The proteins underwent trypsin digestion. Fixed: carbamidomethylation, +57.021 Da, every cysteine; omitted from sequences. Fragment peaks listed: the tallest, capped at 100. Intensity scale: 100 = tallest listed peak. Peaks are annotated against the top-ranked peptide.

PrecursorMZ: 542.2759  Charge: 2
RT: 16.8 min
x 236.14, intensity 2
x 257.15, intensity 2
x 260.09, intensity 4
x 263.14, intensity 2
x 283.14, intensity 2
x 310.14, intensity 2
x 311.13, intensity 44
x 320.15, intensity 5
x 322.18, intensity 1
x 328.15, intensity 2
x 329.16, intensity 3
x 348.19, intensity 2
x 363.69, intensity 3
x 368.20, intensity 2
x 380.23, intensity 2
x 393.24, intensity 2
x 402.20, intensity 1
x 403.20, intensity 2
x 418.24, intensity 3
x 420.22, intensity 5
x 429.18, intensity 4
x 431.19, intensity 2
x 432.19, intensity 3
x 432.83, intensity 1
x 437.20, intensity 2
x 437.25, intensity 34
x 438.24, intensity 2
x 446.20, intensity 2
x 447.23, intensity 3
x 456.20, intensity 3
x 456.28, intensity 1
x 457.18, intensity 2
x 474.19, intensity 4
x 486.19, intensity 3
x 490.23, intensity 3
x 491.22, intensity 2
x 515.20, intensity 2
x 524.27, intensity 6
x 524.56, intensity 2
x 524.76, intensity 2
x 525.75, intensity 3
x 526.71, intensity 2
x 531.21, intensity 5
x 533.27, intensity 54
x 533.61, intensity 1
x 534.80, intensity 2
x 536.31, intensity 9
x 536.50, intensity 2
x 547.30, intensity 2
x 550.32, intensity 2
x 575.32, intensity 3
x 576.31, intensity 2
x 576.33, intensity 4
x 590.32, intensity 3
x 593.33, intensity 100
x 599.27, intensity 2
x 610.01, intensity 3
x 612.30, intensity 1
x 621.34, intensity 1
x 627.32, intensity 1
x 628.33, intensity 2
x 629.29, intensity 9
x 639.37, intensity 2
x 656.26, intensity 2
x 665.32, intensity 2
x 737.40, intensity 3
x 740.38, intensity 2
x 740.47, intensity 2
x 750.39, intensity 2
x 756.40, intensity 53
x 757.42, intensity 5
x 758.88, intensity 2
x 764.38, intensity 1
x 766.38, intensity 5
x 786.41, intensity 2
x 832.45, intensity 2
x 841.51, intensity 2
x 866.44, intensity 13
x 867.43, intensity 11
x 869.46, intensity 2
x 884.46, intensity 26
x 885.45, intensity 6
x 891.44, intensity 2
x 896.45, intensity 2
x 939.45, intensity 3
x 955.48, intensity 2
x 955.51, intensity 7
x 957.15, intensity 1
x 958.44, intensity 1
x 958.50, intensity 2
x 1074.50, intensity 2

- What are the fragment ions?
  y(3) +YVR 437.25
y(4) +V 536.31
y(5) +G 593.33
y(6) +Y 756.40
y(7) +Q 884.46
y(8) +A 955.51
b(3) +QAQ 328.15
b(4) +Y 491.22
y(2)-NH3 257.15
y(3)-NH3 420.22
y(5)-NH3 576.31
y(7)-NH3 867.43
b(3)-H2O 310.14
b(3)-NH3 311.13
b(4)-NH3 474.19
b(5)-NH3 531.21
b(6)-H2O 629.29
b(8)-H2O 891.44
precursor-H2O++ 533.27
int(VY) 263.14

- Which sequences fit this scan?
  QAQYGVYVR
Match probability: 99%

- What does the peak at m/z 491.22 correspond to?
  The m/z 491.22 peak is b(4), meaning the first 4 residues (QAQY), charge 1+.

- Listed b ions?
  b3 and b4.

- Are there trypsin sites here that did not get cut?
  Missed cleavages: none.